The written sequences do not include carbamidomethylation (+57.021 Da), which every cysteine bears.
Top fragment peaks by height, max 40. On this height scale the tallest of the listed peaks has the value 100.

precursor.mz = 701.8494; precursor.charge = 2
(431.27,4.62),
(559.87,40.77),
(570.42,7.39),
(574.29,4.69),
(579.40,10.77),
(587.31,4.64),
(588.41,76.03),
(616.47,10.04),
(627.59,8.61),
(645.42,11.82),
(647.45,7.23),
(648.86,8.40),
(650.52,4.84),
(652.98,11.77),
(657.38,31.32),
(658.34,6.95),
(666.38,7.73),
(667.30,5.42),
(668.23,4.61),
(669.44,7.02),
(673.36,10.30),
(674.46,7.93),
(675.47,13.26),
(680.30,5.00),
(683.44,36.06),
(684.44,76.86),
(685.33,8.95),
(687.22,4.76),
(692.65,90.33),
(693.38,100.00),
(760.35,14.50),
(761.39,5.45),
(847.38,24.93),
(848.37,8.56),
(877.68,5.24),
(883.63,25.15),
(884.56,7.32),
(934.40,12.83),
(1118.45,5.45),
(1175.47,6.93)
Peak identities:
431.27: y4
559.87: y11++
579.40: y12-H2O++
588.41: y12++
645.42: y13++
673.36: y6
692.65: p-H2O++
760.35: y7
761.39: y7 isotope
847.38: y8
848.37: y8 isotope
934.40: y9
1118.45: y11
1175.47: y12
Likeliest peptide: LNGPSSSSNQNAVK - firm
Calculated mass: 1401.6848 Da | Precursor mass error: -0.4 ppm | Share of listed intensity explained: 43% | Backbone bonds with an ion: 8 of 13 | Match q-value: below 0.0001

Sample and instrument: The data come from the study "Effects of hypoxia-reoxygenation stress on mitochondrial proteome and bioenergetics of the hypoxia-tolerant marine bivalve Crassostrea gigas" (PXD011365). The sample was taken from Magallana gigas. The sample: material: gill mitochondria; extract: phosphoprotein-enriched mitochondrial proteins. Protein cleavage by trypsin. Fragment m/z values are accurate only to about 0.5.